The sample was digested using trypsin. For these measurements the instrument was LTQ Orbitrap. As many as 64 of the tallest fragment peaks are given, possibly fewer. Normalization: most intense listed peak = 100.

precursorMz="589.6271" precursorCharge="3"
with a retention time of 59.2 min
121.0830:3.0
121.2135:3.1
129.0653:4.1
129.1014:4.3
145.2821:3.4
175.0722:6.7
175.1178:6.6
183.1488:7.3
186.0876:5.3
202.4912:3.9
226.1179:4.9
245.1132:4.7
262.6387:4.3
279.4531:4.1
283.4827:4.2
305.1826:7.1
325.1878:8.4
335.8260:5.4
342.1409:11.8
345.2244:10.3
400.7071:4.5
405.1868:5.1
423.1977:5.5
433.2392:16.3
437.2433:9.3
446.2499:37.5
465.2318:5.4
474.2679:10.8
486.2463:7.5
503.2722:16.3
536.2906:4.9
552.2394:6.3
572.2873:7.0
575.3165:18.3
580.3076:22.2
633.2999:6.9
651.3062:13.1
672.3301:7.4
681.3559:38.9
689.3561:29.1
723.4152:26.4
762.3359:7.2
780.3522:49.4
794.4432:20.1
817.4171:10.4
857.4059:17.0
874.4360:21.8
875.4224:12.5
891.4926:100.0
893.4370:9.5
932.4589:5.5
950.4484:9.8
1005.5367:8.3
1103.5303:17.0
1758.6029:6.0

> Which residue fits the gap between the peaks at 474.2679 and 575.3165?
Spacing 101.0486 -> threonine (T), residue mass 101.0477.

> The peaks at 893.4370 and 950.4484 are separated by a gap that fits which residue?
Observed 57.0114, residue mass 57.0215, matched to glycine (G).

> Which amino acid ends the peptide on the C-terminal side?
R = arginine.

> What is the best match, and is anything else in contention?
EVHGLDEIGQNTEAVR - high

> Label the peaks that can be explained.
y1 (175.1178), y3 (345.2244), b4-18 (405.1868), b4 (423.1977), y4 (474.2679), b5 (536.2906), y5 (575.3165), b6-18 (633.2999), b6 (651.3062), y6-17 (672.3301), y6 (689.3561), b7-18 (762.3359), b7 (780.3522), y7 (817.4171), y8-17 (857.4059), y8 (874.4360), b8-18 (875.4224), b8 (893.4370), b9-18 (932.4589), b9 (950.4484)

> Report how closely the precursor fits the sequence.
0.0 ppm, based on a calculated m/z of 589.6271.